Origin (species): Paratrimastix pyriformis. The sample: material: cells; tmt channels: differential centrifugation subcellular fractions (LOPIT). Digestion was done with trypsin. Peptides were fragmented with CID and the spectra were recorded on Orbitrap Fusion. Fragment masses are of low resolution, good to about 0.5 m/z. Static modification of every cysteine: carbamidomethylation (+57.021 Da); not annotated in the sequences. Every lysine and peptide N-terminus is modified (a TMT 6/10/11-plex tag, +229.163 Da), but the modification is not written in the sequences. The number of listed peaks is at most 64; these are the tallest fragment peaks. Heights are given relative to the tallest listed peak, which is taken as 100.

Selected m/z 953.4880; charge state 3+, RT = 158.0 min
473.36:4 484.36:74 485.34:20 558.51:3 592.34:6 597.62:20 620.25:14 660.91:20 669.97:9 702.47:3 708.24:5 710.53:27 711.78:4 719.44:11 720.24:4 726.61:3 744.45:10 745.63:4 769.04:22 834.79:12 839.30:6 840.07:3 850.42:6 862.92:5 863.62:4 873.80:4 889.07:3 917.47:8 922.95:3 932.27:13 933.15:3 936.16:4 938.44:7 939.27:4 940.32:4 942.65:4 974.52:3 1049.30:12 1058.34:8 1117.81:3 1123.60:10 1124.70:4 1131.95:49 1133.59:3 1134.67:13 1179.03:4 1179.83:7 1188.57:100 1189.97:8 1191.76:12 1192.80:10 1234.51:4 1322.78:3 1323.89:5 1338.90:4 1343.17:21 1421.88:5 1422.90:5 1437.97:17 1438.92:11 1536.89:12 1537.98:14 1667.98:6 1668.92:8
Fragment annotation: 484.36 -> y4; 597.62 -> y5; 744.45 -> y6; 974.52 -> y8; 1134.67 -> y9; 1191.76 -> y10; 1322.78 -> y11; 1421.88 -> y12; 711.78 -> y12^2+; 558.51 -> b3; 850.42 -> b5; 1123.60 -> b7; 1338.90 -> b9; 669.97 -> b9^2+; 1437.97 -> b10; 719.44 -> b10^2+; 1536.89 -> b11; 769.04 -> b11^2+; 1667.98 -> b12; 834.79 -> b12^2+; 862.92 -> b13^2+; 1058.34 -> b16^2+; 1131.95 -> b17^2+; 1343.17 -> b21^2+; 726.61 -> y6-18; 702.47 -> y12-18^2+; 1049.30 -> b16-18^2+; 485.34 -> y4 isotope; 745.63 -> y6 isotope; 1124.70 -> b7 isotope; 1192.80 -> y10 isotope; 1422.90 -> y12 isotope; 1438.92 -> b10 isotope; 1537.98 -> b11 isotope; 1668.92 -> b12 isotope
Assignment: SLQYECINTVVMGCTEFLPLVR [very high, 99%]
Modifications: only the fixed ones
Precursor mass error: +1.5 ppm
Explained intensity: 60%
Backbone bonds with an ion: 13 of 21
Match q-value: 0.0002
From protein: AP-3 complex subunit delta (PAPYR_1973, A0ABQ9YMM5)
Location: 302-323
Order not fixed by the main ion series: S1-Q3, Y4-E5, C6-I7, N8-T9, T15-E16, P19-V21